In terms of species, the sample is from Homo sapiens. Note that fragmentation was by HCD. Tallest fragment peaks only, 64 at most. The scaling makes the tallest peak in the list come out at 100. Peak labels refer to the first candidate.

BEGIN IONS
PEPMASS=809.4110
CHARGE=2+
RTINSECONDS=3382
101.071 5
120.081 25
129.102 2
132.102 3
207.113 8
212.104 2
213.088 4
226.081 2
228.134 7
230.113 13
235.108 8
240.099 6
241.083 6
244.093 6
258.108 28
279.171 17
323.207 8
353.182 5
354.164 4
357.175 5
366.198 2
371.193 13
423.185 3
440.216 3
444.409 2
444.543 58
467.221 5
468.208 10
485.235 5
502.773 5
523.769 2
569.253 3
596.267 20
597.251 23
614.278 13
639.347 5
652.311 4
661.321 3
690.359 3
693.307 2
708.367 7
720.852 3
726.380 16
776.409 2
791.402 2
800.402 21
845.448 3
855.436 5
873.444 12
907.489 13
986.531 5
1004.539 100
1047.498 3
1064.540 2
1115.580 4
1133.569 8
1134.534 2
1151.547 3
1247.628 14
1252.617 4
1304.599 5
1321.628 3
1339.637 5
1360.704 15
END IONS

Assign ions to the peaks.
y1 132.102, y2 279.171, y3 366.198, y8 907.489, y9 1004.539, y9^2 502.773, y10 1133.569, y11 1247.628, y12 1360.704, b2 258.108, b3 371.193, b4 485.235, b5 614.278, b9 1064.540, b11 1252.617, b12 1339.637, y9-H2O 986.531, y10-H2O 1115.580, b2-H2O 240.099, b2-NH3 241.083, b3-H2O 353.182, b3-NH3 354.164, b4-H2O 467.221, b4-NH3 468.208, b5-H2O 596.267, b5-NH3 597.251, b9-NH3 1047.498, b9-H2O^2 523.769, b10-NH3 1134.534, b12-H2O 1321.628, b12-H2O^2 661.321, a1 101.071, a2 230.113, precursor-H2O^2 800.402, internal SF-CO 207.113, internal NE-H2O 226.081, internal LN 228.134, internal SF 235.108, internal NE 244.093, internal PPK 323.207, internal ELN 357.175, internal STSF 423.185, internal PPKQST 639.347, F immonium 120.081

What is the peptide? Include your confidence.
QELNEPPKQSTSFL, confident

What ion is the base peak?
Peak m/z 1004.539 -> y9: the last 9 residues (PPKQSTSFL), charge 1+.

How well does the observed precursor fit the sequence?
Against the calculated m/z of 809.4096, the error is +1.8 ppm.

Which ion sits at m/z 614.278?
m/z 614.278 represents b5, namely the first 5 residues (QELNE), charge 1+.

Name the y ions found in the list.
y1, y2, y3, y8, y9, y10, y11 and y12.